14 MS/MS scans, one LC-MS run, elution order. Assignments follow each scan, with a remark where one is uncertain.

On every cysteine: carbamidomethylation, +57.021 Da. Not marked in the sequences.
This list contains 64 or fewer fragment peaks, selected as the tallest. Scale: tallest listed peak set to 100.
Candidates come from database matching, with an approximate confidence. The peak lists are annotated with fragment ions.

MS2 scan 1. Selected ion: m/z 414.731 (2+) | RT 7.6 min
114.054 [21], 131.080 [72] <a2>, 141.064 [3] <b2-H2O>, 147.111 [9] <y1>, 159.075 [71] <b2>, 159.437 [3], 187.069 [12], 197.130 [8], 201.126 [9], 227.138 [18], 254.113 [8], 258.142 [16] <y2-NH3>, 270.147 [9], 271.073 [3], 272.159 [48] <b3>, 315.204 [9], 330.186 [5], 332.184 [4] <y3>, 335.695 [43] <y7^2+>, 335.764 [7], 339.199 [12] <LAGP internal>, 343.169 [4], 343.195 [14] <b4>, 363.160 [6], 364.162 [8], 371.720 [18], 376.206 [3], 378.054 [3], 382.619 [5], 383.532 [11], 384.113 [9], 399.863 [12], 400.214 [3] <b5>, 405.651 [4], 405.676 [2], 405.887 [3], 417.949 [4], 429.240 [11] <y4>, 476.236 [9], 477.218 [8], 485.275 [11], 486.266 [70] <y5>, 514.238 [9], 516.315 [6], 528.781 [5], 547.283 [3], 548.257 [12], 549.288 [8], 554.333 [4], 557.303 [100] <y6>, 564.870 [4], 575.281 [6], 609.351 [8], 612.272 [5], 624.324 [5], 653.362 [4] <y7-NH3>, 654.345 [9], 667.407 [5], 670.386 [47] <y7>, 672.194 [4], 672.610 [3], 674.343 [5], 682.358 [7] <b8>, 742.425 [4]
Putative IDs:
1) SALAGPGQK (0.99)
Mods: none; Share of listed intensity explained: 61%; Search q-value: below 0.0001

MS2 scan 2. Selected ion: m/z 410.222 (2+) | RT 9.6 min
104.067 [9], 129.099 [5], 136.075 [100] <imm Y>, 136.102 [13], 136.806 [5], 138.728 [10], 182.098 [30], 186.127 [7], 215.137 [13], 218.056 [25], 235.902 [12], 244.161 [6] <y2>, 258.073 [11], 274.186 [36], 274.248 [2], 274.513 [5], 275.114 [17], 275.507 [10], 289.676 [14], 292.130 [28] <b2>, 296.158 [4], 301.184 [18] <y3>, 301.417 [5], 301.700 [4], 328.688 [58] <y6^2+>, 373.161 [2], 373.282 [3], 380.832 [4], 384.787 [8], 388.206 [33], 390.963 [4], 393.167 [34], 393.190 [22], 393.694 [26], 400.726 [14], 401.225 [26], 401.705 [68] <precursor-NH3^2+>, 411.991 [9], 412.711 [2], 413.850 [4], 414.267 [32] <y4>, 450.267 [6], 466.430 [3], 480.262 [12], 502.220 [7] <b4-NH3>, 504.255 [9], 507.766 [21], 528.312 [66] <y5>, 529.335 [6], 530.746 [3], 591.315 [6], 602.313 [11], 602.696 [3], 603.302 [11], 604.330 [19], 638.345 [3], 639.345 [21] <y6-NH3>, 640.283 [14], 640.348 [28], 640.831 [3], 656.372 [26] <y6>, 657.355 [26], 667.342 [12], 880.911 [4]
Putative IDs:
1) YQNIGPK (0.99)
Mods: none; Share of listed intensity explained: 41%; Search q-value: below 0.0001

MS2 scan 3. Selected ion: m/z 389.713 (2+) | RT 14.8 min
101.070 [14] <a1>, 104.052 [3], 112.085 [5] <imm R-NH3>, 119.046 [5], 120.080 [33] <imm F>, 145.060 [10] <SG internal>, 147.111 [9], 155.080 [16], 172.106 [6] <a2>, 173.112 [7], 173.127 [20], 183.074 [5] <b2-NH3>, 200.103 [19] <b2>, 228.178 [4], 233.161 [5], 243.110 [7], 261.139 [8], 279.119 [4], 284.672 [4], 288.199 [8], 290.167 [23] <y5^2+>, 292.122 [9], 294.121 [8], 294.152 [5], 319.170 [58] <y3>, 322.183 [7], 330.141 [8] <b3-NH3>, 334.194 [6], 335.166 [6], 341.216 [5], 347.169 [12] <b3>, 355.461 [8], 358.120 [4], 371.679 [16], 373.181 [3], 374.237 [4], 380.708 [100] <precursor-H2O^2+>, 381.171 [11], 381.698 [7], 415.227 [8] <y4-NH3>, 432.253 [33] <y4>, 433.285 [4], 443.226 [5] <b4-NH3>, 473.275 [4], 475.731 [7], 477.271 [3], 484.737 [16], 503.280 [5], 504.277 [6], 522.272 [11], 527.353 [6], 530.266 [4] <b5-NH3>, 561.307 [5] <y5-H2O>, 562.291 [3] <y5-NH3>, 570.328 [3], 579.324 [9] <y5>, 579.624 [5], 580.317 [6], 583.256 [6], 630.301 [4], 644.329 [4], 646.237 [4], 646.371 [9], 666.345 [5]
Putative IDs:
1) QAFLSGR (0.70)

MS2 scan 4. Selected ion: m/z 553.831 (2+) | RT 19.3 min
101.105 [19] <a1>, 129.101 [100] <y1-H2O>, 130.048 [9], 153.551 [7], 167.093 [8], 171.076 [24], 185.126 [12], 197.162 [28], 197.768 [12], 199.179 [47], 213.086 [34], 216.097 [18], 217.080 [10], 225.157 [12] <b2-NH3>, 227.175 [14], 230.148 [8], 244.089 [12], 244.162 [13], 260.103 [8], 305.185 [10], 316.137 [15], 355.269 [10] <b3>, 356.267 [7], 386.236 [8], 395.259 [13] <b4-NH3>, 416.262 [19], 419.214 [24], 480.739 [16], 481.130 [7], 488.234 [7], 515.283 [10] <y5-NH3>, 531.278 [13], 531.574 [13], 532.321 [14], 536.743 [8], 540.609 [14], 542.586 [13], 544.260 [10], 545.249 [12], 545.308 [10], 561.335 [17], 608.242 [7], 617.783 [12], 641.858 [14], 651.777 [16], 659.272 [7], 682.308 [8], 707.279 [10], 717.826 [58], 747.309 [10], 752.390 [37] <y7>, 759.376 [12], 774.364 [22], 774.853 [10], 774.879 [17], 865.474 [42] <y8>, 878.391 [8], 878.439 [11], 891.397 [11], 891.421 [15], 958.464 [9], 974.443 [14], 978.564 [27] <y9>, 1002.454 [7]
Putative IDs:
1) KILGYINTGK (0.90)
Mods: none; Share of listed intensity explained: 26%; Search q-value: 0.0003

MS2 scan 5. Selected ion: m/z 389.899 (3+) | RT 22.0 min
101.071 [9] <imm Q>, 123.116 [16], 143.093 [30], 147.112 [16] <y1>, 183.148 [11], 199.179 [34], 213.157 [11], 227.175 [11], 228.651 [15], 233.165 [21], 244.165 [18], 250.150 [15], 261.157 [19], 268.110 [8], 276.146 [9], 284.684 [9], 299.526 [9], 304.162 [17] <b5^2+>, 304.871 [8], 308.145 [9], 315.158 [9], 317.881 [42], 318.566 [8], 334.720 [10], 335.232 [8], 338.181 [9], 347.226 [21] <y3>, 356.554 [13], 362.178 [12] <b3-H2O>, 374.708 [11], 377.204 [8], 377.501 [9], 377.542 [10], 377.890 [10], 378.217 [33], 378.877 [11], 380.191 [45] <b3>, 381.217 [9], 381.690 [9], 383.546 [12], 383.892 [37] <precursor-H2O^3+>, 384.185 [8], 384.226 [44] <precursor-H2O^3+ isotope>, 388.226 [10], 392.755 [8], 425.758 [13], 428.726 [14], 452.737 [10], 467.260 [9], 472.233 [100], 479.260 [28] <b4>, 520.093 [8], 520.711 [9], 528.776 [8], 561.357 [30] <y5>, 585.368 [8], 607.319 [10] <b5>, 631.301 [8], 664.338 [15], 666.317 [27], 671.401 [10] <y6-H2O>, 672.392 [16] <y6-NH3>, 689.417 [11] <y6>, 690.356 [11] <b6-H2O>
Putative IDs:
1) HEIVQTLSLK (0.90)
Mods: none; Share of listed intensity explained: 30%; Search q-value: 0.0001

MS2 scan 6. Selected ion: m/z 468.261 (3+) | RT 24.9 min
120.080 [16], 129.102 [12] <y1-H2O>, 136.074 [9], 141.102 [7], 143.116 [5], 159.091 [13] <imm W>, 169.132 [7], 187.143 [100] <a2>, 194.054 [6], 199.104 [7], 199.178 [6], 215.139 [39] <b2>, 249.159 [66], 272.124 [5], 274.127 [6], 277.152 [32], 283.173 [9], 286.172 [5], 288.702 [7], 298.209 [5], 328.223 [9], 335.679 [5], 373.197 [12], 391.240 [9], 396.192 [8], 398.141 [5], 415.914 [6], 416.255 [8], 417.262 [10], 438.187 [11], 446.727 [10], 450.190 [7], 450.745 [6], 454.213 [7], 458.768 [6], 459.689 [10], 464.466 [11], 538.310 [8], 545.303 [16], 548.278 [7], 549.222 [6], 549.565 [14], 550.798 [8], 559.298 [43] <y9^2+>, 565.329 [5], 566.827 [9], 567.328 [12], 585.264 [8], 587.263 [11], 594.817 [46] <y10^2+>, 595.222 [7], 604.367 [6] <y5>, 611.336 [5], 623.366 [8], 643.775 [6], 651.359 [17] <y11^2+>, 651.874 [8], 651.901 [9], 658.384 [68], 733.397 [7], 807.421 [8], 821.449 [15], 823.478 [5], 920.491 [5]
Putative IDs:
1) TLAPTWEELSKK (0.90)
Mods: none; Share of listed intensity explained: 32%; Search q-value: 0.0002

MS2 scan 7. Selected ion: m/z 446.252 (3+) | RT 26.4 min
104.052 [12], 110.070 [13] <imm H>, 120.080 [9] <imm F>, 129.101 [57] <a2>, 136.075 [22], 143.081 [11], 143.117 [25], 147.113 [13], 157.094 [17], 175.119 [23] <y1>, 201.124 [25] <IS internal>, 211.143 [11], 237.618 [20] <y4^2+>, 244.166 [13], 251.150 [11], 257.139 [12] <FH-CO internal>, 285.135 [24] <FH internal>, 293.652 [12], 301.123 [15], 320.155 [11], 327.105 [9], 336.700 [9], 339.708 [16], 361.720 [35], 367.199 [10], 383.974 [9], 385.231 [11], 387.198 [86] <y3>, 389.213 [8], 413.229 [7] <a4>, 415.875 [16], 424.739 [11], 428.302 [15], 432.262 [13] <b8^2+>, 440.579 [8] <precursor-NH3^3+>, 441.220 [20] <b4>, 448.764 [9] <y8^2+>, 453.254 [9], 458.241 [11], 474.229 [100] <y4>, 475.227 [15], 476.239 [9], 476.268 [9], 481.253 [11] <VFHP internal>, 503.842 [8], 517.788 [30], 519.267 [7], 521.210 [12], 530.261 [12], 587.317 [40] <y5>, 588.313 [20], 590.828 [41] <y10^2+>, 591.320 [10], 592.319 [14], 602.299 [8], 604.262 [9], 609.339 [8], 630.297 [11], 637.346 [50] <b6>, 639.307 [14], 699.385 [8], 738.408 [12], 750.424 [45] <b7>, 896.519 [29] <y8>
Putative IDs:
1) GVFHPVIISPDR (0.99)
Mods: none; Share of listed intensity explained: 53%; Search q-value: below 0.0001

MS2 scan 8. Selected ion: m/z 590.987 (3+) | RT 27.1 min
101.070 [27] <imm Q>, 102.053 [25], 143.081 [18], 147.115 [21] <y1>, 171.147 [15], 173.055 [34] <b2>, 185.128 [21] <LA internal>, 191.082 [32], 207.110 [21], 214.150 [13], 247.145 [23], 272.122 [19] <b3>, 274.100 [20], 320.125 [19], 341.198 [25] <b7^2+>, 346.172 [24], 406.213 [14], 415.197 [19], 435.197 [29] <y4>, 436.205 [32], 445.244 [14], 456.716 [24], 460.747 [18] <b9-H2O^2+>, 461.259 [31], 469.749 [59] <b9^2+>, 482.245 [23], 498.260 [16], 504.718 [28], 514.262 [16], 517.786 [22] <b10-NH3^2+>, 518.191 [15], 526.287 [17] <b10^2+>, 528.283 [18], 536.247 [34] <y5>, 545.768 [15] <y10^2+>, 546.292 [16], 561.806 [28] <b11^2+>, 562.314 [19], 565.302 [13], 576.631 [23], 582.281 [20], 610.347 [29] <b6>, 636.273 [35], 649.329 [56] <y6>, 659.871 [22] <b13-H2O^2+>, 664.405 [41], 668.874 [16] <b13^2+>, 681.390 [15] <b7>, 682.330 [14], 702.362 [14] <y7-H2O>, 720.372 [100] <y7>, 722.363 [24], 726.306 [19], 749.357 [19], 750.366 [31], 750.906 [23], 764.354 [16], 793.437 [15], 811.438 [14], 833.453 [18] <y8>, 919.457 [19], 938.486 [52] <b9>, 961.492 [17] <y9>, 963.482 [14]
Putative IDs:
1) GDVKPLAEQIAITAGCK (0.99)
Mods: only the fixed ones; Share of listed intensity explained: 46%; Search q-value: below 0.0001

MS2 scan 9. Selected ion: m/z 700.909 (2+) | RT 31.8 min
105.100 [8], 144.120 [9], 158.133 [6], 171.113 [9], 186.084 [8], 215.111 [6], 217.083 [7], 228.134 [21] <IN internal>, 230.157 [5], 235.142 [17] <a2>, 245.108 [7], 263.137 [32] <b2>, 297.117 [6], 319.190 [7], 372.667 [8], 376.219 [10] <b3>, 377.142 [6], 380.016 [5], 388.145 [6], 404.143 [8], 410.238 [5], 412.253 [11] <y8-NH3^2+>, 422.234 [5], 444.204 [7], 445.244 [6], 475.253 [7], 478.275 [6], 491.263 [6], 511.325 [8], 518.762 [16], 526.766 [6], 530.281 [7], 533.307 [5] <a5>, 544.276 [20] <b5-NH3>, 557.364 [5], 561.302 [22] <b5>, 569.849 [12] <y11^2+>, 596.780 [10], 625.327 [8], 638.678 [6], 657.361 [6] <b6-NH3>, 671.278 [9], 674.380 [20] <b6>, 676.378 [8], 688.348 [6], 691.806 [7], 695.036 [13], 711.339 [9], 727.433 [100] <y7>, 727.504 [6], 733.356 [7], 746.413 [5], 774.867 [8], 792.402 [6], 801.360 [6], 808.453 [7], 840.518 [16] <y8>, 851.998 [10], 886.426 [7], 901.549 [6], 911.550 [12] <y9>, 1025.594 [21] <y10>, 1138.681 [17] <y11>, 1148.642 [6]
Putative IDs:
1) YVINAIPPTLTAK (0.90)
Mods: none; Share of listed intensity explained: 50%; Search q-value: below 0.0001

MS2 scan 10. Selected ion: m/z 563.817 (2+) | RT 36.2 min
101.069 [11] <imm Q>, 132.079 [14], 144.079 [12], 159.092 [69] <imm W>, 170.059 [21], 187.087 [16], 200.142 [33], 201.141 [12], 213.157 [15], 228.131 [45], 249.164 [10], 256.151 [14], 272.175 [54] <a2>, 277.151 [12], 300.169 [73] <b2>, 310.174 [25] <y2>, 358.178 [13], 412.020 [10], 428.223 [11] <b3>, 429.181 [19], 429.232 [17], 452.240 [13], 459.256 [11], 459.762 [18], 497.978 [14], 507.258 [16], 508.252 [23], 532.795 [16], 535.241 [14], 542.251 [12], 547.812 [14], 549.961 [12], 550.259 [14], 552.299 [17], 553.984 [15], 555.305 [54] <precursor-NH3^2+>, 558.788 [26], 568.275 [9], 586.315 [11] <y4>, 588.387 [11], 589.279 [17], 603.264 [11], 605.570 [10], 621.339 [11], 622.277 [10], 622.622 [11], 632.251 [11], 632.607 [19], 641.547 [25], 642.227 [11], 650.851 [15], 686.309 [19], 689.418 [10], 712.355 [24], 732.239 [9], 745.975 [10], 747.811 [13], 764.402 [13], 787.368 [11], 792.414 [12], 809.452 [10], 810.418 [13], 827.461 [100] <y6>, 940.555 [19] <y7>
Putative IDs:
1) WLQLYIYK (0.99)
Mods: none; Share of listed intensity explained: 34%; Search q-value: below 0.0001

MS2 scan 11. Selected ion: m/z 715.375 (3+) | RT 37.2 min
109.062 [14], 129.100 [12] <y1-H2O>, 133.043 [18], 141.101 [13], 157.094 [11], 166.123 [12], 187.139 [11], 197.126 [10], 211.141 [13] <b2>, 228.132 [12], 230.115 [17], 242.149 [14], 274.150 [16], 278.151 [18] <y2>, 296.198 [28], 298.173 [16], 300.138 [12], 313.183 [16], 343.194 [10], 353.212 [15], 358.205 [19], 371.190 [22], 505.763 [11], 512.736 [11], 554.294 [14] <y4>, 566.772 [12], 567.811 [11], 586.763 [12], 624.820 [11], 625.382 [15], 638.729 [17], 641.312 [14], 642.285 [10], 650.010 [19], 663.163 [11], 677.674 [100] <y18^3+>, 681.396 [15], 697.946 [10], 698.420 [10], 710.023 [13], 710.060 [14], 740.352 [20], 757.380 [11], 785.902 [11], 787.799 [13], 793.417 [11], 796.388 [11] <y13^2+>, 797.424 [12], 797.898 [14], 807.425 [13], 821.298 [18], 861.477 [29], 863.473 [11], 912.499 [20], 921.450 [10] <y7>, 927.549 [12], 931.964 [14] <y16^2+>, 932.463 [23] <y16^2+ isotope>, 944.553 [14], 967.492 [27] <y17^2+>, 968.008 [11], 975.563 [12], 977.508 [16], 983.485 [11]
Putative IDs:
1) LPASALLGEENKGFYYIMK (0.90)
Mods: none; Share of listed intensity explained: 24%; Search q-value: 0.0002

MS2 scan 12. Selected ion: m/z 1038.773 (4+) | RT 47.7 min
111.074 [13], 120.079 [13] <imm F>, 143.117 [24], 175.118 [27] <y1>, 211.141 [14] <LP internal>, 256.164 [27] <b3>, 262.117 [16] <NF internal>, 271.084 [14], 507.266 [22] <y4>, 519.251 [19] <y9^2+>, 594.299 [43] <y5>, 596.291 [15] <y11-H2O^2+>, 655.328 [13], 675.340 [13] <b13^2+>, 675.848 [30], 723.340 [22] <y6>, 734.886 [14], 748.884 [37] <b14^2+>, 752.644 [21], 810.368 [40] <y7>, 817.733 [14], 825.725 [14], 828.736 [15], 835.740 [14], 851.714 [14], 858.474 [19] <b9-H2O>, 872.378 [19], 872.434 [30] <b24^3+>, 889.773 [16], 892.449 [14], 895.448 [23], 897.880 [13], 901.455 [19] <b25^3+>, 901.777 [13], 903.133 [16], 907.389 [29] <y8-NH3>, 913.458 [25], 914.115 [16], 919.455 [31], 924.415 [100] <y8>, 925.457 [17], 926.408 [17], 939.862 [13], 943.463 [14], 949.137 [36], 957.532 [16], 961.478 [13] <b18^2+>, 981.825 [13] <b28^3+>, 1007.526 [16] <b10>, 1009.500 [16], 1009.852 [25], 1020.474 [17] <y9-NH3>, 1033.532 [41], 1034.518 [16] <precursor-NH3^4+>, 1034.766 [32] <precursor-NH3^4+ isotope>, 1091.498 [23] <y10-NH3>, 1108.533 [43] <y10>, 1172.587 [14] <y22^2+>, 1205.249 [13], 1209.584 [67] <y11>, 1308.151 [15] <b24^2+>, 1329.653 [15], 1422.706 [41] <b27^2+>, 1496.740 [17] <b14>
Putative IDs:
1) AALPSHVVTMLDNFPTNLHPMSQLSAAVTALNSESNFAR (0.90)
Mods: none; Share of listed intensity explained: 58%; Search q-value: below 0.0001

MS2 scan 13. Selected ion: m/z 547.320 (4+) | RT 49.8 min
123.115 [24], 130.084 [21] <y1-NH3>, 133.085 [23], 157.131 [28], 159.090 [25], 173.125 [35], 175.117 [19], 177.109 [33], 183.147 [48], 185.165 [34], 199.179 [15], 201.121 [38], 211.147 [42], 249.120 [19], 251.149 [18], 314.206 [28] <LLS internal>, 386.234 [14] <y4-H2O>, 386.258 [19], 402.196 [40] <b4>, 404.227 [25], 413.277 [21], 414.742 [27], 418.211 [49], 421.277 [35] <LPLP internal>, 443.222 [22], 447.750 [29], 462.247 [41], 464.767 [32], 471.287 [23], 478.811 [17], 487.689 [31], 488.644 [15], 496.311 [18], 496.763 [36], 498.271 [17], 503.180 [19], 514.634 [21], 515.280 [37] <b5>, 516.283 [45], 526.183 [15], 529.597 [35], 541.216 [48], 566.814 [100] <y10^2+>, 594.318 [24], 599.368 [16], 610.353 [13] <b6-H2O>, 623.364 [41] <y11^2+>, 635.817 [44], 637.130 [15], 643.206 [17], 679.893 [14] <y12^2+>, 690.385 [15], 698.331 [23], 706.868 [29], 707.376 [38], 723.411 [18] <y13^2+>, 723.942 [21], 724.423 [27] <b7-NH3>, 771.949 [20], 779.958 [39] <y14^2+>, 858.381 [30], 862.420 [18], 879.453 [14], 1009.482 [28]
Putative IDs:
1) SSINILLSLLPLPHHFGTVK (0.90)
Mods: none; Share of listed intensity explained: 24%; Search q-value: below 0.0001

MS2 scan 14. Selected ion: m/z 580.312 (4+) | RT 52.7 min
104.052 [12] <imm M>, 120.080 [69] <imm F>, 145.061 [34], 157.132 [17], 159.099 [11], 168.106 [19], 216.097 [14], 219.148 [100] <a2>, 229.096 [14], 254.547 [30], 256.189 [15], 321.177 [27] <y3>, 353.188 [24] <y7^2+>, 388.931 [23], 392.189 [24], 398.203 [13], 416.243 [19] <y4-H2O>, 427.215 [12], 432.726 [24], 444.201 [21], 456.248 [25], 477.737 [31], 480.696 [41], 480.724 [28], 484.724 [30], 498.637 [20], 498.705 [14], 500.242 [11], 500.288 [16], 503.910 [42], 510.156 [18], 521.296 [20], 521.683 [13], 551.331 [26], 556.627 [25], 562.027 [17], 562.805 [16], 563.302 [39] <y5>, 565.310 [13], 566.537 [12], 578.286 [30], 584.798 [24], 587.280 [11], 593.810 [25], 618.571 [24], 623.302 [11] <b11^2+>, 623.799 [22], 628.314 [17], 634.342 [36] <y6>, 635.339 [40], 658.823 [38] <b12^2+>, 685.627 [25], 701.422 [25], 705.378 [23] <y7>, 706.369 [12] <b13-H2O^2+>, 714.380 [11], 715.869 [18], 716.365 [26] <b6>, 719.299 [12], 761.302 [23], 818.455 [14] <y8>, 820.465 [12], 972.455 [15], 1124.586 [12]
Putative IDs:
1) VFPDKEVMLDAALALAAEISSK (0.90)
Mods: none; Share of listed intensity explained: 30%; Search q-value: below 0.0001

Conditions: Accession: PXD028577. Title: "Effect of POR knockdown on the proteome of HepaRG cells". This one is from Homo sapiens. The sample: strain: HepaRG; material: differentiated HepaRG cells. Enzyme: trypsin. Instrument: 6550 iFunnel Q-TOF LC/MS.